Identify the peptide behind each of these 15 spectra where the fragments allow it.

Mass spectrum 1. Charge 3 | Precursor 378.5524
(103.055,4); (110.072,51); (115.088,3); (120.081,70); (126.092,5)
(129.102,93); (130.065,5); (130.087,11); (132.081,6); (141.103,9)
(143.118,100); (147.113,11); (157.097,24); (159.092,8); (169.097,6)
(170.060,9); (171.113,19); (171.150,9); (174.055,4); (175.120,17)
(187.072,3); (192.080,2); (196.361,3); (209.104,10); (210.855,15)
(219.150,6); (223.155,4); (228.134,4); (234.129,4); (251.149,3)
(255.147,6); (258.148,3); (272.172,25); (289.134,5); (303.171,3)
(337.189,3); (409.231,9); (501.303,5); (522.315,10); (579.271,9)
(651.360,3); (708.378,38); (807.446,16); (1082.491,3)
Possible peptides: {"AVGVVGELHPR": "99%"}
Intensity explained: 65%
Species: Cupriavidus necator
Measured neutral mass: 1132.635 Da
Labelled peaks: 110.07 is immonium H, 129.10 is int. VG-CO, 143.12 is a2, 157.10 is int. VG, 171.11 is b2, 175.12 is y1, 187.07 is int. GE, 223.16 is int. LH-CO, 228.13 is b3, 251.15 is int. LH, 255.15 is y2-NH3, 272.17 is y2, 409.23 is y3, 522.32 is y4, 651.36 is y5, 708.38 is y6, 807.45 is y7

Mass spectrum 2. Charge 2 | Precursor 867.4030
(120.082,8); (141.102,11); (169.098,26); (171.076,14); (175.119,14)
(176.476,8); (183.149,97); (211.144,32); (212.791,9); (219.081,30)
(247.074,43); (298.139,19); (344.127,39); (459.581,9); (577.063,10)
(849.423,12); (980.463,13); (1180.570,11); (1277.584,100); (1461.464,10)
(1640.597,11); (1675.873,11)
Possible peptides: {"DMPIPAEMFAQQAER": "90%"}
Intensity explained: 83%
Species: Cupriavidus necator
Measured neutral mass: 1732.791 Da
Labelled peaks: 120.08 is immonium F, 141.10 is int. PA-CO, 169.10 is int. PA, 175.12 is y1, 183.15 is int. PI-CO, 211.14 is int. PI, 219.08 is a2, 247.07 is b2, 298.14 is int. PAE, 344.13 is b3, 849.42 is y7, 980.46 is y8, 1277.58 is y11

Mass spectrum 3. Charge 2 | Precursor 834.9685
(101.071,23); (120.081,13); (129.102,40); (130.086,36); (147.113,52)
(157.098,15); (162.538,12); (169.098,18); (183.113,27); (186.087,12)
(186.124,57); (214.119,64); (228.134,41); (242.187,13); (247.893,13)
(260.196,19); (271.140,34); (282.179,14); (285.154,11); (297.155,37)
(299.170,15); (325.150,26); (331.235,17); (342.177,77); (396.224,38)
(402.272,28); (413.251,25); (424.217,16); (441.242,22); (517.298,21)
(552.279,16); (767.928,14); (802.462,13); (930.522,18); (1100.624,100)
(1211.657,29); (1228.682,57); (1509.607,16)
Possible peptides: {"AGVNVQGLQTALDAAIK": "99%"}
Intensity explained: 82%
Species: Cupriavidus necator
Measured neutral mass: 1667.922 Da
Labelled peaks: 101.07 is a2, 129.10 is y1-H2O, 130.09 is y1-NH3, 147.11 is y1, 157.10 is int. GV, 186.09 is int. QG, 186.12 is int. VN-CO, 214.12 is int. VN, 228.13 is b3, 242.19 is y2-H2O, 260.20 is y2, 271.14 is int. GVN, 285.15 is int. VQG, 299.17 is int. QGL, 325.15 is b4-NH3, 331.24 is y3, 342.18 is b4, 402.27 is y4, 413.25 is a5, 424.22 is b5-NH3, 441.24 is b5, 517.30 is y5, 552.28 is b6-NH3, 802.46 is y8, 930.52 is y9, 1100.62 is y11, 1211.66 is y12-NH3, 1228.68 is y12

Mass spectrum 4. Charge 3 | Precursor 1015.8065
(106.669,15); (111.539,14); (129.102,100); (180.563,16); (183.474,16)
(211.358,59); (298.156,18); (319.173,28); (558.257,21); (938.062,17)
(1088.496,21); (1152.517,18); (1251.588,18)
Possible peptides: {"KWQDQSGQDKYSTEIVADQM(+15.99)QMLGSR": "35%", "KWQDQSGQDKYSTEIVADQMQM(+15.99)LGSR": "20%"}
Positional isomers that this scan does not fully resolve.
Measured neutral mass: 3044.398 Da
Labelled peaks, assuming the first: 298.16 is b2-NH3, 319.17 is y3, 558.26 is b4, 1152.52 is y10, 1251.59 is y11

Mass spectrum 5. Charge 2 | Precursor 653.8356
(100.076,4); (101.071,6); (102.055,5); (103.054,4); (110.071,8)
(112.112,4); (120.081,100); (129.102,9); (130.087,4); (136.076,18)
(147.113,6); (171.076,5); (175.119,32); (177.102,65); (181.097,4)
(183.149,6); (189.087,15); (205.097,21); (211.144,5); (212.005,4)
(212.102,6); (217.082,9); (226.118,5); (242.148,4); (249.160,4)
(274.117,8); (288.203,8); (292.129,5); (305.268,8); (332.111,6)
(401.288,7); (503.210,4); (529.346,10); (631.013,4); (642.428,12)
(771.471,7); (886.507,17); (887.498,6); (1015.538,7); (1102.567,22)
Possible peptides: {"GFSEDEIQLLR": "99%"}
Intensity explained: 76%
Species: Cupriavidus necator
Measured neutral mass: 1305.657 Da
Labelled peaks: 101.07 is immonium Q, 102.06 is immonium E, 120.08 is immonium F, 175.12 is y1, 177.10 is a2, 189.09 is int. SE-CO, 205.10 is b2, 217.08 is int. SE, 242.15 is int. IQ, 274.12 is b3-H2O, 288.20 is y2, 292.13 is b3, 332.11 is int. SED, 401.29 is y3, 529.35 is y4, 642.43 is y5, 771.47 is y6, 886.51 is y7, 1015.54 is y8, 1102.57 is y9

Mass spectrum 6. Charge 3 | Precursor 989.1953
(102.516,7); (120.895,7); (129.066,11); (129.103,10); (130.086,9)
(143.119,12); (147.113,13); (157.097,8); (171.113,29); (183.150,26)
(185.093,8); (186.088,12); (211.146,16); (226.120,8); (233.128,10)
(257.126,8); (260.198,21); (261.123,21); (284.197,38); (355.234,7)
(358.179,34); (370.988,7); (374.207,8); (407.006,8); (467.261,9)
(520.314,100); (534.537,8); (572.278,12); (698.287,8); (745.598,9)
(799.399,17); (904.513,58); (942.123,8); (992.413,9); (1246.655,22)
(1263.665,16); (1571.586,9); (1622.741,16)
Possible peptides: {"GAGPALNDVLAGQVPIM(+15.99)VDNLPSSIPYIK": "90%"}
Intensity explained: 75%
Species: Cupriavidus necator
Measured neutral mass: 2964.564 Da
Labelled peaks: 129.07 is b2, 129.10 is y1-H2O, 130.09 is y1-NH3, 147.11 is y1, 157.10 is int. PS-CO, 183.15 is int. PI-CO, 185.09 is int. PS, 186.09 is b3, 211.15 is int. PI, 226.12 is int. AGP, 233.13 is int. PY-CO, 257.13 is int. AGQ, 260.20 is y2, 261.12 is int. PY, 284.20 is int. VLA, 358.18 is int. PIM(+15.99), 374.21 is int. IPY, 467.26 is b6, 520.31 is y4, 572.28 is int. PIM(+15.99)VD, 904.51 is y8, 1246.66 is y11, 1263.67 is b14

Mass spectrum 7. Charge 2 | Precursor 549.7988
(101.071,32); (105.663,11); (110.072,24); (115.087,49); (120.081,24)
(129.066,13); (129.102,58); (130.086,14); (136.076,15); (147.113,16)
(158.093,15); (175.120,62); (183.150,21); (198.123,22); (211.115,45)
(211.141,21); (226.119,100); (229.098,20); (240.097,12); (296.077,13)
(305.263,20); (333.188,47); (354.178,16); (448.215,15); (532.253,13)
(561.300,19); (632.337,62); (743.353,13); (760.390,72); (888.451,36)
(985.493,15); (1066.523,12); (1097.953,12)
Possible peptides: {"IPQQALDSAR": "99%"}
Intensity explained: 59%
Species: Cupriavidus necator
Measured neutral mass: 1097.583 Da
Labelled peaks: 101.07 is immonium Q, 158.09 is y1-NH3, 175.12 is y1, 183.15 is a2, 198.12 is int. PQ-CO, 211.14 is b2, 226.12 is int. PQ, 333.19 is y3, 354.18 is int. PQQ, 448.22 is y4, 561.30 is y5, 632.34 is y6, 760.39 is y7, 888.45 is y8, 985.49 is y9

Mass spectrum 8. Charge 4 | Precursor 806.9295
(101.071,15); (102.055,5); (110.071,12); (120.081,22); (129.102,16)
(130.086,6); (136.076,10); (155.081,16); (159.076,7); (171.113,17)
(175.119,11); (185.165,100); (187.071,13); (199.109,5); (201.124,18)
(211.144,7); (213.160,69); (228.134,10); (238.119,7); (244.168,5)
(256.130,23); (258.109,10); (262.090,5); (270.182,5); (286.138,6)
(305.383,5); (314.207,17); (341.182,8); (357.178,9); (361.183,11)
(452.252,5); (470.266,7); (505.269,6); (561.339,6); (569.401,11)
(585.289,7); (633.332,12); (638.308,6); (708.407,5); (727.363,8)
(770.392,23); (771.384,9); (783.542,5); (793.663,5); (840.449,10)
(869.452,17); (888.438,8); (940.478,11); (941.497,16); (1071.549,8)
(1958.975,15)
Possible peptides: {"IVTPGTLTDAALLPDKADTFLMAVHQQTTR": "90%"}
Intensity explained: 71%
Species: Cupriavidus necator
Measured neutral mass: 3223.689 Da
Labelled peaks: 101.07 is immonium Q, 110.07 is immonium H, 120.08 is immonium F, 155.08 is int. PG, 159.08 is int. GT, 171.11 is int. AV, 175.12 is y1, 185.17 is a2, 187.07 is int. DA, 199.11 is int. TP, 201.12 is int. VT, 211.14 is int. LP, 213.16 is b2, 238.12 is int. TPG-H2O, 256.13 is int. TPG, 258.11 is int. DAA, 314.21 is b3, 341.18 is int. PDK, 357.18 is int. TPGT, 505.27 is y4, 585.29 is int. PGTLTD, 633.33 is y5, 770.39 is y6, 869.45 is y7, 1071.55 is y9, 1958.98 is y17

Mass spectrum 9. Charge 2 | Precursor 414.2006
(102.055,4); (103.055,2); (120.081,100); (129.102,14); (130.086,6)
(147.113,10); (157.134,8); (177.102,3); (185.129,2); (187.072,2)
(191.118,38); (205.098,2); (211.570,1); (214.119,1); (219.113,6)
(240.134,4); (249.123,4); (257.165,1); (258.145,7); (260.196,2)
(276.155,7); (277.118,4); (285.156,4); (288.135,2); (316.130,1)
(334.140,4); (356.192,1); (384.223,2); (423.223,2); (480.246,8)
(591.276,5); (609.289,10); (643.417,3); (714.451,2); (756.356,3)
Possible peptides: {"AFEGFEK": "99%"}
Intensity explained: 87%
Species: Cupriavidus necator
Measured neutral mass: 826.387 Da
Labelled peaks: 102.06 is immonium E, 120.08 is immonium F, 129.10 is y1-H2O, 130.09 is y1-NH3, 147.11 is y1, 177.10 is int. GF-CO, 187.07 is int. EG, 191.12 is a2, 205.10 is int. GF, 219.11 is b2, 249.12 is int. FE-CO, 258.15 is y2-H2O, 276.16 is y2, 277.12 is int. FE, 316.13 is int. FEG-H2O, 334.14 is int. FEG, 423.22 is y3, 480.25 is y4, 591.28 is y5-H2O, 609.29 is y5, 756.36 is y6

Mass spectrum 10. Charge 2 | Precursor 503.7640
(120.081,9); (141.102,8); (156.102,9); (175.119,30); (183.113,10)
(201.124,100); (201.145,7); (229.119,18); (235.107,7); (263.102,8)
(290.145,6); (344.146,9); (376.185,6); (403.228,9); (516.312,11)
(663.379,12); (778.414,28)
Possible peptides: {"DLDFLIDR": "99%"}
Intensity explained: 88%
Species: Cupriavidus necator
Measured neutral mass: 1005.513 Da
Labelled peaks: 120.08 is immonium F, 175.12 is y1, 201.12 is a2, 229.12 is b2, 235.11 is int. DF-CO, 263.10 is int. DF, 290.15 is y2, 344.15 is b3, 376.19 is int. LDF, 403.23 is y3, 516.31 is y4, 663.38 is y5, 778.41 is y6

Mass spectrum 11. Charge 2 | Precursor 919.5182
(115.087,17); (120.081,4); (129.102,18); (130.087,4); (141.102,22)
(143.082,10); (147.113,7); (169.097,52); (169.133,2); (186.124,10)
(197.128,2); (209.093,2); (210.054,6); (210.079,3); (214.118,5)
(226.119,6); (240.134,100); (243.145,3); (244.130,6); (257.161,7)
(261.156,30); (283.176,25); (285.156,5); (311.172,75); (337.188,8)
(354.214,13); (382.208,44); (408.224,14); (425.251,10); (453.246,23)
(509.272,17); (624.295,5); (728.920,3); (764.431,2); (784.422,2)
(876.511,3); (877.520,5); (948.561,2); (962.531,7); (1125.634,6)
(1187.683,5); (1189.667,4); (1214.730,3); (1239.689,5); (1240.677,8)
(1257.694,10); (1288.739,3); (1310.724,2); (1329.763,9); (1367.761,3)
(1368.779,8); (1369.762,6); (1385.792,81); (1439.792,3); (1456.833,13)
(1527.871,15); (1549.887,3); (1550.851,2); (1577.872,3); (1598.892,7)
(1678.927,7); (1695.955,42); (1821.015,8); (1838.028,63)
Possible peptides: {"AAPAAAPVARPLKDTFNK": "99%"}
Intensity explained: 87%
Species: Cupriavidus necator
Measured neutral mass: 1837.022 Da
Labelled peaks: 115.09 is a2, 120.08 is immonium F, 129.10 is y1-H2O, 130.09 is y1-NH3, 141.10 is int. AP-CO, 143.08 is b2, 147.11 is y1, 169.10 is int. AP, 169.13 is int. PV-CO, 197.13 is int. PV, 214.12 is int. AAA, 240.13 is b3, 243.15 is y2-H2O, 244.13 is y2-NH3, 261.16 is y2, 283.18 is a4, 311.17 is b4, 354.21 is a5, 382.21 is b5, 408.22 is y3, 425.25 is a6, 453.25 is b6, 509.27 is y4, 624.30 is y5, 728.92 is y13²⁺, 764.43 is y14²⁺, 876.51 is b10, 962.53 is y8, 1189.67 is y10, 1214.73 is b13, 1288.74 is y11, 1329.76 is b14, 1385.79 is y12, 1439.79 is y13-NH3, 1456.83 is y13, 1527.87 is y14, 1549.89 is a16, 1577.87 is b16, 1598.89 is y15, 1678.93 is y16-NH3, 1695.96 is y16, 1838.03 is parent

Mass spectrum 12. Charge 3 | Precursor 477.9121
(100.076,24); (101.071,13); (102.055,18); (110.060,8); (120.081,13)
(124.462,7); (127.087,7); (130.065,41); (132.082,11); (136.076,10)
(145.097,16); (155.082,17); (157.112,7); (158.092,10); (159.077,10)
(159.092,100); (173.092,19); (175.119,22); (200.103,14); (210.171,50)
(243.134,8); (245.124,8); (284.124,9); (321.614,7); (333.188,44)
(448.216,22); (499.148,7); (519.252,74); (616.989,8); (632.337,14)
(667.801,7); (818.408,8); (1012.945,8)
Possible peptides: {"ATELAQWLADASR": "99%"}
Intensity explained: 66%
Species: Cupriavidus necator
Measured neutral mass: 1430.714 Da
Labelled peaks: 101.07 is immonium Q, 102.06 is immonium E, 145.10 is a2, 155.08 is b2-H2O, 158.09 is y1-NH3, 159.08 is int. AS, 159.09 is immonium W, 173.09 is b2, 175.12 is y1, 200.10 is int. AQ, 243.13 is int. EL, 245.12 is y2-NH3, 284.12 is b3-H2O, 333.19 is y3, 448.22 is y4, 519.25 is y5, 632.34 is y6

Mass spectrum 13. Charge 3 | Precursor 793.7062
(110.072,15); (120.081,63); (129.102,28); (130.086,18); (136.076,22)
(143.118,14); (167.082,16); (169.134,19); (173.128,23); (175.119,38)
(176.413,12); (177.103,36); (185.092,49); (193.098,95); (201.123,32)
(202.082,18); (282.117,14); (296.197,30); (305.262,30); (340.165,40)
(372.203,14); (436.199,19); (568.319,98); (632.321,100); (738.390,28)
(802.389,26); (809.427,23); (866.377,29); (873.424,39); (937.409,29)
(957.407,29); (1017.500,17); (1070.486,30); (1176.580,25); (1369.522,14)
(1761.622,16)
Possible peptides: {"GFNLDHGTDLATTVASM(+15.99)PVNM(+15.99)R": "90%"}
Intensity explained: 48%
Measured neutral mass: 2378.097 Da
Labelled peaks: 110.07 is immonium H, 120.08 is immonium F, 175.12 is y1, 177.10 is a2, 436.20 is y3, 568.32 is y5-CH4SO, 632.32 is y5, 802.39 is y7-CH4SO, 866.38 is y7, 873.42 is y8-CH4SO, 937.41 is y8, 957.41 is b9, 1070.49 is b10

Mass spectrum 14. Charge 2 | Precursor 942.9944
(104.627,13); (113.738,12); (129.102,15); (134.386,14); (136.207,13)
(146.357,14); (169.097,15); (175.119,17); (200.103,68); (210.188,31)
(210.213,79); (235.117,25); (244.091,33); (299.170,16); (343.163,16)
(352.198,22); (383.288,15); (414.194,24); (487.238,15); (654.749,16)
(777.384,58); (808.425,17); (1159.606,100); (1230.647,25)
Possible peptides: {"AQVDGAIAPATLPAGEAPHV": "90%"}
Intensity explained: 60%
Species: Cupriavidus necator
Measured neutral mass: 1883.974 Da
Labelled peaks: 169.10 is int. AP, 200.10 is b2, 235.12 is int. PH, 244.09 is int. DGA, 299.17 is b3, 343.16 is int. QVD, 352.20 is y3, 414.19 is b4, 777.38 is y8, 1159.61 is y12, 1230.65 is y13

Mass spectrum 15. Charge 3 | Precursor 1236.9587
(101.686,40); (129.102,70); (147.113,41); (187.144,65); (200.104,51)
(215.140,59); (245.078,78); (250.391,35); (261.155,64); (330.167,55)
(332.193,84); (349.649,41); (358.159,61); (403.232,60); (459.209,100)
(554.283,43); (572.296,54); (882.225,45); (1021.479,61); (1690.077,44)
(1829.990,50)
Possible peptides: {"TLDELPPLEDAQAQAQATLLEQQAINFEDLAANK": "90%"}
Intensity explained: 74%
Species: Cupriavidus necator
Measured neutral mass: 3707.854 Da
Labelled peaks: 129.10 is y1-H2O, 147.11 is y1, 187.14 is a2, 200.10 is int. AQ, 215.14 is b2, 245.08 is int. DE, 261.16 is y2, 330.17 is b3, 332.19 is y3, 358.16 is int. LDE, 403.23 is y4, 459.21 is b4, 554.28 is b5-H2O, 572.30 is b5

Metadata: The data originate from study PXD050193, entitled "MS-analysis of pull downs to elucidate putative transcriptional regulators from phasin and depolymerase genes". The sample was obtained from Cupriavidus necator H16. Proteolysis was carried out with trypsin. MS instrument: Q Exactive HF. The peak lists were processed by MaxQuant, which moves fragments of known charge to their 1+ m/z.